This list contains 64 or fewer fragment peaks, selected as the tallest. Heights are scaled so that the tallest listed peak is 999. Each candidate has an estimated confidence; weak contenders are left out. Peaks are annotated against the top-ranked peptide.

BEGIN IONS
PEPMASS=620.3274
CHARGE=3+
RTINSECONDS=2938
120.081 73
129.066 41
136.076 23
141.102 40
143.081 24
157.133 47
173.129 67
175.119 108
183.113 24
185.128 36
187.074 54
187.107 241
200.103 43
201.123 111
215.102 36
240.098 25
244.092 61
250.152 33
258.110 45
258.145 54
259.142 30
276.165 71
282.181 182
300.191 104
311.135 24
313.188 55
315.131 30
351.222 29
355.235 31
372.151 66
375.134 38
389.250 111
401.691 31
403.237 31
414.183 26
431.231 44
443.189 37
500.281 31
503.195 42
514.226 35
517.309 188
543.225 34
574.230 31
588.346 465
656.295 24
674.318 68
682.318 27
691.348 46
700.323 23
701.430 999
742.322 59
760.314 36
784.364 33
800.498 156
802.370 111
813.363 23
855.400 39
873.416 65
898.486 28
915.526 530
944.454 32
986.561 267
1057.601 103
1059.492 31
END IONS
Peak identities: 701.43 is y6+, 915.53 is y8+, 588.35 is y5+, 986.56 is y9+, 187.11 is SV internal, 517.31 is y4+, 282.18 is b3-H2O+, 800.50 is y7+, 802.37 is b8+, 389.25 is y3+, 201.12 is b2+, 175.12 is y1+, 300.19 is b3+, 1057.60 is y10+, 276.17 is y2+, 674.32 is b7+, 173.13 is a2+, 372.15 is GGEQ internal, 873.42 is b9+, 244.09 is GGE internal, 313.19 is LAQ internal, 157.13 is LA-CO internal, 258.11 is EQ internal, 431.23 is b4+, 200.10 is QA internal, 855.40 is b9-H2O+, 375.13 is MGGE internal, 215.10 is N[Deamidated]V internal, 185.13 is LA internal, 784.36 is b8-H2O+, 250.15 is y4-H2O++, 944.45 is b10+, 500.28 is y4-NH3+, 403.24 is a4+, 315.13 is GEQ internal, 259.14 is y2-NH3+, 351.22 is y6++, 240.10 is EQ-H2O internal, 143.08 is AA internal, 183.11 is b2-H2O+
Top candidate: ISVMGGEQAAN[Deamidated]VLAQITR (near certain)
Theoretical neutral mass: 1857.9618 Da
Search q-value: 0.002
Source protein: Propionyl CoA carboxylase beta subunit (lpg1827, Q5ZUH1)
Residues: 442-459
Taxon: Legionella pneumophila

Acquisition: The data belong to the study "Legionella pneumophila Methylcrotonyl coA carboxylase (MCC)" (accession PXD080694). The study's record names Legionella pneumophila subsp. pneumophila and Legionella pneumophila subsp. pneumophila str. Philadelphia 1. The sample: strain: Philadelphia 1 (ATCC 33152); extract: StrepXT affinity purification, SDS-PAGE gel band. Cleaved with trypsin. MS used: Orbitrap Exploris 240.